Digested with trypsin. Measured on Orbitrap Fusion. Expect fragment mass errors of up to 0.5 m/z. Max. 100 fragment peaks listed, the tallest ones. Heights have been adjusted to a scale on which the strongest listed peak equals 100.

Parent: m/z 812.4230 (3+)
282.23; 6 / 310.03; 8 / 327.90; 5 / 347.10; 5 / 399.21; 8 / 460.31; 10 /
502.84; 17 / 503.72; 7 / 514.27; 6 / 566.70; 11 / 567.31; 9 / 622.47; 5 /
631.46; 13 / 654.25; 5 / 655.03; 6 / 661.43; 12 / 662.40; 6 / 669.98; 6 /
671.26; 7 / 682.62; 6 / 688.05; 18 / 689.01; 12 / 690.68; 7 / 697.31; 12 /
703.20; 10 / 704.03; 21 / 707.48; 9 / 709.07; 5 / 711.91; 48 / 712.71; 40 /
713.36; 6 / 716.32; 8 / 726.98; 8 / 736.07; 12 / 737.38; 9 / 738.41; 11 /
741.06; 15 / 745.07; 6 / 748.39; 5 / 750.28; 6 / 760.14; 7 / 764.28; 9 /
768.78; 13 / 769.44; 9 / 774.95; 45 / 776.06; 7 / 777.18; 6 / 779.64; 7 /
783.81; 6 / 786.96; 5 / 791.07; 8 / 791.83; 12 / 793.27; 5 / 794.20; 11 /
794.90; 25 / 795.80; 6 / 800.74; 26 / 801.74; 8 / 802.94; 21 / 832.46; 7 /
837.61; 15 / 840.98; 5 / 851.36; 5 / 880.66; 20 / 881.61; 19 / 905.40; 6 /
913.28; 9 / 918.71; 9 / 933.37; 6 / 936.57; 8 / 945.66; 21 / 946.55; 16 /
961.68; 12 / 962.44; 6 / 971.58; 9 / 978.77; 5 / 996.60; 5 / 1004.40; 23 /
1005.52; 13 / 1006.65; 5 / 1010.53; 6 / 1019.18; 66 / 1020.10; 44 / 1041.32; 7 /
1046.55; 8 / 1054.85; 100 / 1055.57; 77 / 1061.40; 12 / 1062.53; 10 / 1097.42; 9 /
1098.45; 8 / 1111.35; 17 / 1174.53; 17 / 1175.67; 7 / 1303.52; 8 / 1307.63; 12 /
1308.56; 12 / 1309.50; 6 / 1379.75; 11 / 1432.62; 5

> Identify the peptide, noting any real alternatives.
[Acetyl]-ATLAM[Oxidation]ESAEVIEKPVFFPEIR
Probability: 99%
Also possible: nothing close

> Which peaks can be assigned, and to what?
y4 (514.27) | y5 (661.43) | y8 (1004.40) | y8^2 (502.84) | y10^2 (631.46) | y11^2 (688.05) | y12^2 (737.38) | y14^2 (837.61) | y16^2 (945.66) | y17^2 (1019.18) | y18^2 (1054.85) | y19^2 (1111.35) | y20^3 (774.95) | b4 (399.21) | b10 (1061.40) | b11 (1174.53) | b12 (1303.52) | b13^2 (716.32) | b17^2 (961.68) | b13-H2O^2 (707.48) | y5 isotope (662.40) | y8 isotope (1005.52) | b11 isotope (1175.67)

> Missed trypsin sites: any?
No missed cleavages.

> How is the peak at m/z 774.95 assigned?
Assignment for m/z 774.95: y20^3, i.e. the last 20 residues (TLAMESAEVIEKPVFFPEIR), charge 3+.

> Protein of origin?
Uncharacterized protein (KP509_35G007700, A0A8T2QE97), residues 2 to 22.